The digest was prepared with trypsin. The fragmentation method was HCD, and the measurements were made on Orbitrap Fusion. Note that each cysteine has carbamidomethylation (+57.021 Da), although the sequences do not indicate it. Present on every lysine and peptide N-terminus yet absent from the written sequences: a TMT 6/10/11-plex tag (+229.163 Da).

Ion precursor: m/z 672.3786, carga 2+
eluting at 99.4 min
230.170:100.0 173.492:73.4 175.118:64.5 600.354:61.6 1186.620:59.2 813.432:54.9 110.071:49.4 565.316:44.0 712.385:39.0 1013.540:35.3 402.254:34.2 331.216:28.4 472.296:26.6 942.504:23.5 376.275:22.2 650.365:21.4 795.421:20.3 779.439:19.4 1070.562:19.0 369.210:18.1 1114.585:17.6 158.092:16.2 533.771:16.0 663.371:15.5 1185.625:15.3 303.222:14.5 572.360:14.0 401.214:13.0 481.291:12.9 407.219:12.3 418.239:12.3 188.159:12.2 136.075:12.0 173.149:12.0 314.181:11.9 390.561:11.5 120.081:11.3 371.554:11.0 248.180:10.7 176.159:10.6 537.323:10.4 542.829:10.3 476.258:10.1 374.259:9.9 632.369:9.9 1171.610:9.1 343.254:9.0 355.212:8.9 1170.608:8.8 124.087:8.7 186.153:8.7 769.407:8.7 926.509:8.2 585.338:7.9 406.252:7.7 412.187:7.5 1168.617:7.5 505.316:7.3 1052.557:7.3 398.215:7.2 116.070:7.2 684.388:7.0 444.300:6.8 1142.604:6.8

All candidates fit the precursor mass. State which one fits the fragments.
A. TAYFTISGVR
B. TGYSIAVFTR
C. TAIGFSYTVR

Pick A, TAYFTISGVR. The b and y ion matches total 13 for A, 3 for B and 7 for C.

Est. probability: 0.99
Peak labels:
- 175.118: y1 +R
- 418.239: y4 +SGV
- 632.369: y6 +TI
- 779.439: y7 +F
- 942.504: y8 +Y
- 331.216: b1 +T
- 402.254: b2 +A
- 565.316: b3 +Y
- 712.385: b4 +F
- 813.432: b5 +T
- 926.509: b6 +I
- 1013.540: b7 +S
- 1070.562: b8 +G
- 158.092: y1-NH3
- 314.181: y3-NH3
- 401.214: y4-NH3
- 795.421: b5-H2O
- 1052.557: b8-H2O
- 303.222: a1
- 374.259: a2
- 537.323: a3
- 684.388: a4
- 663.371: precursor-H2O++
- 412.187: int. YFT
- 120.081: immonium F
- 136.075: immonium Y
- 230.170: whole tag